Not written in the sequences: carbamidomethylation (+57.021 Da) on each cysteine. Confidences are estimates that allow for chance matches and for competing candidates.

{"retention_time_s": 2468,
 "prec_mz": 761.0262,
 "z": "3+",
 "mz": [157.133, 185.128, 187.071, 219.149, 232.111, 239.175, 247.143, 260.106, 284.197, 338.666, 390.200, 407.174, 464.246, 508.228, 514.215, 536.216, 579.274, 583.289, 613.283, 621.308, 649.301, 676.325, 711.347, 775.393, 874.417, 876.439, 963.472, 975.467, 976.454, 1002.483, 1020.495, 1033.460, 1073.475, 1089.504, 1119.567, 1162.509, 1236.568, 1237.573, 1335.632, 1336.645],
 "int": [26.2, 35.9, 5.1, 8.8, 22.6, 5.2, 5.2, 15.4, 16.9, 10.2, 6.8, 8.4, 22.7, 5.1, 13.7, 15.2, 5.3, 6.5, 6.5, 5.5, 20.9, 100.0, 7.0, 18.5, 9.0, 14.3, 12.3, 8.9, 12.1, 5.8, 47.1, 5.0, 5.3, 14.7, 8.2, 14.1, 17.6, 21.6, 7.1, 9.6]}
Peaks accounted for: 464.246: y_4+; 579.274: y_5+; 676.325: y_6+; 338.666: y_6++; 775.393: y_7+; 876.439: y_8+; 963.472: y_9+; 1020.495: y_10+; 1119.567: y_11+; 260.106: b_2+; 407.174: b_3+; 536.216: b_4+; 649.301: b_5+; 1033.460: b_9+; 1162.509: b_10+; 1002.483: y_10-H2O+; 232.111: a_2+; 621.308: a_5+; 187.071: int. EG; 219.149: int. VF-CO; 247.143: int. VF; 390.200: int. FEL; 514.215: int. PTEGE; 613.283: int. PTEGEV
Proposed peptides:
* CVFELPTEGEVGSTVPDTSTR | secure
Modified residues: only the fixed ones
Molecular formula: C96H153N25O37S
Precursor mass error: -0.5 ppm
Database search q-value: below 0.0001

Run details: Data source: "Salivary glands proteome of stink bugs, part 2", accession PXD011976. Sample origin: Nezara viridula. The peptides come from proteins digested with trypsin. The instrument was Q Exactive Plus.